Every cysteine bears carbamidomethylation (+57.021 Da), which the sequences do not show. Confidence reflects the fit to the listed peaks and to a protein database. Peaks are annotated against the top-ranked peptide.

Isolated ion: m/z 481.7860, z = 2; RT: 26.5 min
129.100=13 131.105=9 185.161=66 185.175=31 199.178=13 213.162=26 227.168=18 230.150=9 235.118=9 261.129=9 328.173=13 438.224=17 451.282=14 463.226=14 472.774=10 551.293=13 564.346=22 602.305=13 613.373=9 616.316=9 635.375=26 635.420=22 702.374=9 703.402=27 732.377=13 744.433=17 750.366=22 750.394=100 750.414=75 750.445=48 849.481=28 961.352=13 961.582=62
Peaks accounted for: y4 = 564.346, y5 +A = 635.375, y6 +D = 750.414, y7 +V = 849.481, b2 +LV = 213.162, a2 = 185.161, prec-H2O++ = 472.774
First choice: LVDALYLR (good, 95%)
Modified residues: none
Precursor mass error: -2.3 ppm
Intensity explained: 32%
Order not shown by the fragments: L5-R8

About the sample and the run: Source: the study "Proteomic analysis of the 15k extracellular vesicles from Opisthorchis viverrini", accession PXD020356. Sampled organism(s): Opisthorchis viverrini. Experimental condition: material: extracellular vesicles pelleting at 15,000 g (microvesicles); extract: EV cargo (luminal) proteins. Digest: trypsin. Measured on TripleTOF 6600.